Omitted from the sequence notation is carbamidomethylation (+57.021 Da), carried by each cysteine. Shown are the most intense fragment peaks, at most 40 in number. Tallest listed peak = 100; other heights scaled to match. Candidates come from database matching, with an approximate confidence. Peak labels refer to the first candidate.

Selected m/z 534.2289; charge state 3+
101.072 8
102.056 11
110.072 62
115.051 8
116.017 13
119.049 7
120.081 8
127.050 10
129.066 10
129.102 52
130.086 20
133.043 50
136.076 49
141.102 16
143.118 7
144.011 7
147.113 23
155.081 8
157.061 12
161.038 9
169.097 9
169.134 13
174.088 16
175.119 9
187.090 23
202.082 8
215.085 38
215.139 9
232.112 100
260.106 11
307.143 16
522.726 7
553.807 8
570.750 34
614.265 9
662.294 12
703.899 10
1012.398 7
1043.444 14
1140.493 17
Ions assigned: 147.113 is y_1, 307.143 is y_2, 1043.444 is y_8, 1140.493 is y_9, 570.750 is y_9^2, 614.265 is y_10^2, 260.106 is b_2, 129.102 is y_1-H2O, 130.086 is y_1-NH3, 133.043 is a_1, 232.112 is a_2, 155.081 is PG internal, 174.088 is NS-CO internal, 202.082 is NS internal, 102.056 is immonium E, 120.081 is immonium F
Interpretation: CVNSPGSFRCECK
Assignment confidence: 99%
Other contenders: none
Modifications: only the fixed ones
Formula: C63H101N21O22S3
Monoisotopic mass: 1599.6592 Da
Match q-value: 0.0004
Order not fixed by the main ion series: C1-V2, G6-E11

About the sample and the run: The origin of the sample is Equus caballus. Sample details: material: synovial fluid; extract: ProteoMiner depleted. Proteins were proteolysed with trypsin. The peptides were measured on Q Exactive.